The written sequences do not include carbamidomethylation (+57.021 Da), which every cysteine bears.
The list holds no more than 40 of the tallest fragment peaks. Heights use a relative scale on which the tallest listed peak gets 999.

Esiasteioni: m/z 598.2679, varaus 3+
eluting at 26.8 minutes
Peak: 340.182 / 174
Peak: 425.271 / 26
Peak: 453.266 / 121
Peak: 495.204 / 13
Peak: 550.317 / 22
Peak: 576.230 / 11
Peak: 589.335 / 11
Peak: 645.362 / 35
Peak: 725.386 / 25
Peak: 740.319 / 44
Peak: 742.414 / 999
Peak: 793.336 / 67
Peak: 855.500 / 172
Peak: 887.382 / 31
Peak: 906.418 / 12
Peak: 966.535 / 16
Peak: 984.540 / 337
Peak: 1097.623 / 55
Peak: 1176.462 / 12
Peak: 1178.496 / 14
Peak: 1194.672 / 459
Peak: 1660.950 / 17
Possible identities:
1. HDEISTGFIGYEDGPR, tentative
Peak identities: y7 793.336, y8 906.418, b7 740.319, b8 887.382

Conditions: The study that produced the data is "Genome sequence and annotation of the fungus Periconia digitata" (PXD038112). The sample was prepared from Periconia digitata. Experimental condition: strain: Y3 (CNCM I-4278); material: mycelium. enzyme=trypsin. Instrument: timsTOF Pro.